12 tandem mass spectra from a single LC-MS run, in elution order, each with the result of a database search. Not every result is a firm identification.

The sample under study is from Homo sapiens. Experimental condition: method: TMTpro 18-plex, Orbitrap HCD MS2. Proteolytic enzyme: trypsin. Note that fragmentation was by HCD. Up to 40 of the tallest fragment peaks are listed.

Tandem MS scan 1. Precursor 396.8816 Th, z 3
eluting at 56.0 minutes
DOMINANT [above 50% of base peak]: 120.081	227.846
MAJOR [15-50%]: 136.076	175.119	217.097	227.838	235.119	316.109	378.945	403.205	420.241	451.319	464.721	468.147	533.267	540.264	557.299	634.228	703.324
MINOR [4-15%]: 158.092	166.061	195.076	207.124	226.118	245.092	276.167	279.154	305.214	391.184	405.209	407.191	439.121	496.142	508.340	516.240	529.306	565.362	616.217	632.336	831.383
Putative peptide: (tmtpro)-DHVQETR (secure, 99%)
Theoretical neutral mass: 1187.6219 Da
Explained intensity: 25%
Organism: Homo sapiens
Order not shown by the fragments: none
Peak labels:
175.119: y1
276.167: y2
405.209: y3
533.267: y4
632.336: y5
420.241: b1
557.299: b2
279.154: b2^2+
158.092: y1-17
516.240: y4-17
529.306: a2
305.214: whole tag

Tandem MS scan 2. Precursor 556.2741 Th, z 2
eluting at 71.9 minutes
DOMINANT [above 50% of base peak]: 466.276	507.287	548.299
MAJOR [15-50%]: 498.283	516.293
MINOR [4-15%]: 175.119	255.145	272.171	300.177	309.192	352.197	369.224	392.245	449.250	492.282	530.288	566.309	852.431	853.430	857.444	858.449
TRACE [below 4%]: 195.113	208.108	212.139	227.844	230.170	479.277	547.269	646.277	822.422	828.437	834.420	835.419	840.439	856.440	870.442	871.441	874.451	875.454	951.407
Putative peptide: (tmtpro)-SSS(ph)PPPR (probable, 85%)
Theoretical neutral mass: 1110.5395 Da
Explained intensity: 63%
Organism: Homo sapiens
Order not shown by the fragments: none
Peak labels:
175.119: y1
272.171: y2
369.224: y3
466.276: y4
392.245: b1
479.277: b2
646.277: b3
255.145: y2-17
352.197: y3-17
449.250: y4-17
548.299: b3-98
507.287: precursor-98^2+
547.269: precursor-18^2+
195.113: internal PP

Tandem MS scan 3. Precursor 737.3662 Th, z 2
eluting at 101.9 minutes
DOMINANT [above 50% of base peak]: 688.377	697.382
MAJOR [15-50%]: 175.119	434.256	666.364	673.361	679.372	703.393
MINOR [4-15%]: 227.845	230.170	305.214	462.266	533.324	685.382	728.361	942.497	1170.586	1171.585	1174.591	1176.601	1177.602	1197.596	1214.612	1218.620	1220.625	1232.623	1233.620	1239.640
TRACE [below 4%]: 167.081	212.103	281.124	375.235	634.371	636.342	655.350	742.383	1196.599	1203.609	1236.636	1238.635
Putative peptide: (tmtpro)-EVTS(ph)PNSTVR (secure, 99%)
Theoretical neutral mass: 1472.7197 Da
Explained intensity: 53%
Organism: Homo sapiens
Order not shown by the fragments: P5-N6, T8-V9
Peak labels:
175.119: y1
375.235: y3
462.266: y4
673.361: y6
434.256: b1
533.324: b2
634.371: b3
655.350: y6-18
742.383: y7-98
942.497: y9-98
703.393: b4-98
688.377: precursor-98^2+
728.361: precursor-18^2+
212.103: internal PN
305.214: whole tag

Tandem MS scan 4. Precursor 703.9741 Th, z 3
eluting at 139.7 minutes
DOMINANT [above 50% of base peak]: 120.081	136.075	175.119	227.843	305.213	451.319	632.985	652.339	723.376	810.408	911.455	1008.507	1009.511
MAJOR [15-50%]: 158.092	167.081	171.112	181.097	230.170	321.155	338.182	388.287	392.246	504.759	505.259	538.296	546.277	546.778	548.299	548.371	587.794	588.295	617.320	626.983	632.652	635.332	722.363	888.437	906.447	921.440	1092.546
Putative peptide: (tmtpro)-SSS(ph)SSTT(ph)PTSANSLYR (outside chance, 35%); or (tmtpro)-SS(ph)SSSTT(ph)PTSANSLYR (outside chance, 30%); or (tmtpro)-SSSS(ph)STT(ph)PTSANSLYR (outside chance, 15%); or (tmtpro)-SSSSS(ph)TT(ph)PTSANSLYR (outside chance, 5%)
Positional isomers that this scan does not fully resolve.
Organism: Homo sapiens
Peak labels (first sequence):
175.119: y1
338.182: y2
538.296: y4
652.339: y5
723.376: y6
810.408: y7
911.455: y8
1008.507: y9
504.759: y9^2+
392.246: b1
158.092: y1-17
321.155: y2-17
546.277: y10-98^2+
548.299: b3-98
635.332: b4-98
722.363: b5-98
136.075: immonium Y
305.213: whole tag
1009.511: y9 iso1

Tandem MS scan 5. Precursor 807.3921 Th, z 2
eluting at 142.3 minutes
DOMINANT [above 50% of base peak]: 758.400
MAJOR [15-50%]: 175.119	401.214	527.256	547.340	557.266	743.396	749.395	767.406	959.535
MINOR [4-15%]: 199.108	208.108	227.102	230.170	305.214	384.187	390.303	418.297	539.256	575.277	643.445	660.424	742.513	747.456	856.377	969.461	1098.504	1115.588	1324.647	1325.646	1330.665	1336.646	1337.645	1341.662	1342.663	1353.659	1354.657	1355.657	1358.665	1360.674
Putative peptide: (tmtpro)-LEISPDSS(ph)PER (probable, 90%); or (tmtpro)-LEISPDS(ph)SPER (outside chance, 10%)
Positional isomers that this scan does not fully resolve.
Theoretical neutral mass: 1612.7670 Da
Explained intensity: 58%
Organism: Homo sapiens
Order not shown by the fragments: P5-D6, S7-S8, P9-E10
Peak labels (first sequence):
175.119: y1
401.214: y3
418.297: b1
547.340: b2
660.424: b3
747.456: b4
959.535: b6
384.187: y3-17
557.266: y5-98
856.377: y8-98
969.461: y9-98
1098.504: y10-98
1115.588: b8-98
390.303: a1
758.400: precursor-98^2+
199.108: internal PE-28
227.102: internal PE
305.214: whole tag

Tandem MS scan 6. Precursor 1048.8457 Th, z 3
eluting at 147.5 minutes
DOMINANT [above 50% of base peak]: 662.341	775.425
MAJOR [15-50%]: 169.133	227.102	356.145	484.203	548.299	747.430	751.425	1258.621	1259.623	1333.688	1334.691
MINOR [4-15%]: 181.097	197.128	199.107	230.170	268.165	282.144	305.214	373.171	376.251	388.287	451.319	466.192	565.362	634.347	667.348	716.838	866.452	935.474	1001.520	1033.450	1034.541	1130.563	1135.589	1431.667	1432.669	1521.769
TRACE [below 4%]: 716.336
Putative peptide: (tmtpro)-AGDNIPEEQPVASTPTTVS(ph)DGENK(tmtpro) (secure, 99%)
Theoretical neutral mass: 3143.5157 Da
Explained intensity: 95%
Organism: Homo sapiens
Order not shown by the fragments: G2-D3, P6-E7, P10-T14, P15-V18, G21-E22
Peak labels:
451.319: y1
565.362: y2
751.425: y4
866.452: y5
1033.450: y6
1431.667: y10
716.336: y10^2+
376.251: b1
548.299: b3
662.341: b4
775.425: b5
1001.520: b7
1130.563: b8
1258.621: b9
935.474: y6-98
1034.541: y7-98
1135.589: y8-98
1333.688: y10-98
667.348: y10-98^2+
1521.769: y12-98
634.347: a4
747.430: a5
169.133: internal PV-28
181.097: internal TP-18
197.128: internal PV
199.107: internal TP
227.102: internal PE
268.165: internal PVA
356.145: internal PEE
484.203: internal PEEQ
305.214: whole tag
716.838: y10^2+ iso1
1259.623: b9 iso1
1334.691: y10-98 iso1
1432.669: y10 iso1

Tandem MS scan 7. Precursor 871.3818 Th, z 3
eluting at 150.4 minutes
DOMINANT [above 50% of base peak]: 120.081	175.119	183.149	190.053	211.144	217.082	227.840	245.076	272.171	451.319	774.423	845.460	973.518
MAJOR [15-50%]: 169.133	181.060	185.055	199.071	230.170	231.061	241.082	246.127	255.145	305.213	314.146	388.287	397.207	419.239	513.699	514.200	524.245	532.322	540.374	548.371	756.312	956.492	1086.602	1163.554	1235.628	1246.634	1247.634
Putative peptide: (ac)-M(ox)DEETRHS(ph)LEC(cam)IQANQIFPR (uncertain, 60%); or (ac)-M(ox)DEET(ph)RHSLEC(cam)IQANQIFPR (outside chance, 35%)
Positional isomers that this scan does not fully resolve.
Organism: Homo sapiens
Peak labels (first sequence):
175.119: y1
272.171: y2
419.239: y3
532.322: y4
774.423: y6
845.460: y7
973.518: y8
1086.602: y9
1246.634: y10
190.053: b1
255.145: y2-17
956.492: y8-17
241.082: b2-64
756.312: b6-64
513.699: b8-98^2+
217.082: internal DE-28
245.076: internal DE
314.146: internal QAN
120.081: immonium F
514.200: b8-98^2+ iso1

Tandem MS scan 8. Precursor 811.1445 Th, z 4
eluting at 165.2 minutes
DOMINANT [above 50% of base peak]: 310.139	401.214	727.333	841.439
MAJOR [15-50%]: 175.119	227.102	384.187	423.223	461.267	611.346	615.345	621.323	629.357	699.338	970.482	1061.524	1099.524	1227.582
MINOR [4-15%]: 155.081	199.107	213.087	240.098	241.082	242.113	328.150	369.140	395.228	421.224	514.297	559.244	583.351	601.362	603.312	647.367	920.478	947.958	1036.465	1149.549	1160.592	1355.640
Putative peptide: (tmtpro)-SS(ph)PAPPDLPTPGSAAGVQQEEPETIPER (favoured, 75%); or (tmtpro)-S(ph)SPAPPDLPTPGSAAGVQQEEPETIPER (outside chance, 25%)
Positional isomers that this scan does not fully resolve.
Organism: Homo sapiens
Peak labels (first sequence):
175.119: y1
401.214: y3
514.297: y4
615.345: y5
841.439: y7
421.224: y7^2+
970.482: y8
1099.524: y9
1227.582: y10
1355.640: y11
947.958: y18^2+
559.244: b2
727.333: b4
1036.465: b7
1149.549: b8
384.187: y3-17
461.267: b2-98
629.357: b4-98
699.338: a4
155.081: internal PG
199.107: internal PT
213.087: internal PD
227.102: internal EP
242.113: internal PGS
310.139: internal PPD
328.150: internal PET
423.223: internal PPDL
621.323: internal PPDLPT

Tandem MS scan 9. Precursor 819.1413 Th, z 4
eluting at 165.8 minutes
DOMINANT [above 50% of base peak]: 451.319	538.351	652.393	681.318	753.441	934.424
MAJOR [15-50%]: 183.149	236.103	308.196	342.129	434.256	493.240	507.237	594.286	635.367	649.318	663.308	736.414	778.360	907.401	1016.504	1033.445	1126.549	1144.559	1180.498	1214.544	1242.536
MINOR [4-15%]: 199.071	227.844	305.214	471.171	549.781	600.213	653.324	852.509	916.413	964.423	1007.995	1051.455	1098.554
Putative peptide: (tmtpro)-EC(cam)SPSS(ph)PLPPLPEDEEGSEVTNSK(tmtpro) (uncertain, 60%); or (tmtpro)-EC(cam)SPS(ph)SPLPPLPEDEEGSEVTNSK(tmtpro) (outside chance, 25%)
Positional isomers that this scan does not fully resolve.
Organism: Homo sapiens
Peak labels (first sequence):
451.319: y1
538.351: y2
652.393: y3
753.441: y4
852.509: y5
1016.504: y16^2+
434.256: b1
594.286: b2
681.318: b3
1242.536: b8
635.367: y3-17
736.414: y4-17
1007.995: y16-17^2+
663.308: b3-18
934.424: b6-98
1144.559: b8-98
653.324: a3
1214.544: a8
308.196: internal PLP
342.129: internal PED
471.171: internal PEDE
600.213: internal PEDEE
649.318: internal PPLPED
305.214: whole tag

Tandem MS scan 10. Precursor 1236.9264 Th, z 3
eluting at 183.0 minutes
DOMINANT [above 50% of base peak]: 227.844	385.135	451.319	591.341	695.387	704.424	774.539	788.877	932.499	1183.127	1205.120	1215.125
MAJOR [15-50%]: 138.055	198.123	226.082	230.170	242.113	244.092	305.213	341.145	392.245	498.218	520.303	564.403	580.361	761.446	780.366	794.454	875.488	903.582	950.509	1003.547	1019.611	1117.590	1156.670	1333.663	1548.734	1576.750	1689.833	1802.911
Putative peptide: (tmtpro)-SQALGNQNSENEILLEGDDDTLSS(ph)VDEK(tmtpro) (uncertain, 55%); or (tmtpro)-SQALGNQNSENEILLEGDDDTLS(ph)SVDEK(tmtpro) (uncertain, 40%)
Positional isomers that this scan does not fully resolve.
Organism: Homo sapiens
Peak labels (first sequence):
451.319: y1
580.361: y2
695.387: y3
794.454: y4
392.245: b1
520.303: b2
591.341: b3
704.424: b4
761.446: b5
875.488: b6
1003.547: b7
1117.590: b8
1333.663: b10
1576.750: b12
1689.833: b13
1802.911: b14
950.509: y6-98
226.082: internal EN-18
244.092: internal EN
305.213: whole tag

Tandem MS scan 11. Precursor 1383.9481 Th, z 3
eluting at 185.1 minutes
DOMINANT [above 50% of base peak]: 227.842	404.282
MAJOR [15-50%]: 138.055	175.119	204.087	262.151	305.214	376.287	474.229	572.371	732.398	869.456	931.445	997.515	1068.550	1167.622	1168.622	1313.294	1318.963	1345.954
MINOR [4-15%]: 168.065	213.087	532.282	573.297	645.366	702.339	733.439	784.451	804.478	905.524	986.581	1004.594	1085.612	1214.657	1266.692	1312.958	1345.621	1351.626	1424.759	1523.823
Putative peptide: (tmtpro)-VPAPDTSIEETES(ph)DASS(ph)DSEDVSAVVAQHSLTQQR (outside chance, 10%); or (tmtpro)-VPAPDTSIEETES(ph)DASSDS(ph)EDVSAVVAQHSLTQQR (outside chance, 10%); or (tmtpro)-VPAPDTSIEETESDASS(ph)DS(ph)EDVSAVVAQHSLTQQR (outside chance, 10%); or (tmtpro)-VPAPDTSIEETES(ph)DAS(ph)SDSEDVSAVVAQHSLTQQR (outside chance, 10%)
Positional isomers that this scan does not fully resolve.
Peak labels (first sequence):
175.119: y1
532.282: y4
645.366: y5
732.398: y6
869.456: y7
997.515: y8
1068.550: y9
1167.622: y10
1266.692: y11
1424.759: y13
1523.823: y14
404.282: b1
572.371: b3
784.451: b5
1085.612: b8
1214.657: b9
376.287: a1
213.087: internal PD
305.214: whole tag
1168.622: y10 iso1

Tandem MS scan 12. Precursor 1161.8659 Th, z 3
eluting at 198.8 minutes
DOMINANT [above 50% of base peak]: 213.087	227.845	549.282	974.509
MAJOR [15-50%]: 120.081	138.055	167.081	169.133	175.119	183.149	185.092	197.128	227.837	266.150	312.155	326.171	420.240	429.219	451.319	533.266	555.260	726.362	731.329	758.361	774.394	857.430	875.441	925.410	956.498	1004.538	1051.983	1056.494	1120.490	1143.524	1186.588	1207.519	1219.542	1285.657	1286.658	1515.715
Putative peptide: (tmtpro)-DEPQTVPDVPSFGES(ph)PPLSPIDM(ox)DTQER (uncertain, 55%); or (tmtpro)-DEPQTVPDVPS(ph)FGESPPLSPIDM(ox)DTQER (outside chance, 30%); or (tmtpro)-DEPQTVPDVPSFGESPPLS(ph)PIDM(ox)DTQER (outside chance, 10%)
Positional isomers that this scan does not fully resolve.
Organism: Homo sapiens
Peak labels (first sequence):
175.119: y1
533.266: y4
1120.490: y9
1207.519: y10
420.240: b1
549.282: b2
774.394: b4
875.441: b5
974.509: b6
1186.588: b8
1285.657: b9
731.329: y6-64
1056.494: y9-64
1143.524: y10-64
857.430: b5-18
956.498: b6-18
167.081: internal PS-18
169.133: internal VP-28
185.092: internal PS
197.128: internal VP
213.087: internal PD
312.155: internal VPD
326.171: internal PID
120.081: immonium F
1286.658: b9 iso1